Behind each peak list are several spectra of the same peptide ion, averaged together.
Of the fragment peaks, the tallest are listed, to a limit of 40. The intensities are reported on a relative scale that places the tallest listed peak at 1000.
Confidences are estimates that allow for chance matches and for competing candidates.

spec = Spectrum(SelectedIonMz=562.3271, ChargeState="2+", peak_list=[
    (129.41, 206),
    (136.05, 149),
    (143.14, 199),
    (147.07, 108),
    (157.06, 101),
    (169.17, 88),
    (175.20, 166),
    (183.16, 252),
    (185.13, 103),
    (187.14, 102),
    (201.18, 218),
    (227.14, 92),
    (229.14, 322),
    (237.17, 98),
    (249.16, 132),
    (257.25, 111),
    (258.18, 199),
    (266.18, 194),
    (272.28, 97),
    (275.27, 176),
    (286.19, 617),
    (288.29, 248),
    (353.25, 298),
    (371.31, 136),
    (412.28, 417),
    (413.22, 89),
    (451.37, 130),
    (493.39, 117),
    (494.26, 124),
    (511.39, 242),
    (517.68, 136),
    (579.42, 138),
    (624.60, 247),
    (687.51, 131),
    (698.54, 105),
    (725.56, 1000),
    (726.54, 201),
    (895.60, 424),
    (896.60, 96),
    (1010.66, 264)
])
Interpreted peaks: y1+ (147.07), y2+ (275.27), y3+ (412.28), y4+ (511.39), y5+ (624.60), y6+ (725.56), y8+ (895.60), y9+ (1010.66), b2+ (229.14), b3+ (286.19), y2-H2O+ (257.25), y4-H2O+ (493.39), y4-NH3+ (494.26), a2+ (201.18), a4+ (371.31), a3+ or y2-NH3+ (258.18), y3+ 13C (413.22), y6+ 13C (726.54), y8+ 13C (896.60)
Possible peptides: {"LDGITLVHQK": "firm, 99%"}
Molecular formula: C50H86N14O15 | Share of listed intensity explained: 62% | Backbone bonds with an ion: 9 of 9

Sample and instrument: The sample analysed here came from Zea mays. These are HCD spectra. Fragment m/z values are accurate only to about 0.5.